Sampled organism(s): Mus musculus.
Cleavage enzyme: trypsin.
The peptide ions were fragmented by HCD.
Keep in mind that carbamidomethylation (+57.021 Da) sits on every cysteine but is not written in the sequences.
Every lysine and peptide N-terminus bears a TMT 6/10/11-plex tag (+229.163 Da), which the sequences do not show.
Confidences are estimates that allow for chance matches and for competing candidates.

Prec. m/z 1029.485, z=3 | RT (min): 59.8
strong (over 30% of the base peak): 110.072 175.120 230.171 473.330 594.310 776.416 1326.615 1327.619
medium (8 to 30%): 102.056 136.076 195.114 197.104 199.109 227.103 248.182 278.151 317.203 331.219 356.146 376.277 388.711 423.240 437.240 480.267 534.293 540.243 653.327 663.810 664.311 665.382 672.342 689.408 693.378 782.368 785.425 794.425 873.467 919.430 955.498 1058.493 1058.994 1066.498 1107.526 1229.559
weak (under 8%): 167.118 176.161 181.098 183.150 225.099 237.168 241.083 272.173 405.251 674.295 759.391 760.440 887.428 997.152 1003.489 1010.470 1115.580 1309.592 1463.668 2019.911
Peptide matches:
  SYNVT[+79.9663]PPPIEESHPYFHEIYSDR (98%)
Chemical formula: C135[13C]4H198N32[15N]O45P; Intensity explained: 64%; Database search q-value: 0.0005; Neutral mass: 3085.433 Da; Stretches of unproven order: T5-P6, P7-S12, Y20-D22
Peak assignments:
E immonium	102.06
H immonium	110.07
Y immonium	136.08
internal PP-CO	167.12
y1	175.12
internal PP	195.11
internal SH-CO	197.10
internal SH	225.10
intact tag	230.17
b1	317.20
internal PPPI	405.25
internal PPIE	437.24
b2	480.27
internal PPPIE	534.29
y4	540.24
b3	594.31
y5	653.33
y10(2+)	663.81
y10(2+) iso1	664.31
a4	665.38
internal PYFHE	674.30
b4	693.38
b5-H3PO4	776.42
y6	782.37
b6-H3PO4	873.47
y7	919.43
y17(2+)	1058.49
y17(2+) iso1	1058.99
y8	1066.50
y9	1229.56
y10-NH3	1309.59
y10	1326.62
y10 iso1	1327.62
y11	1463.67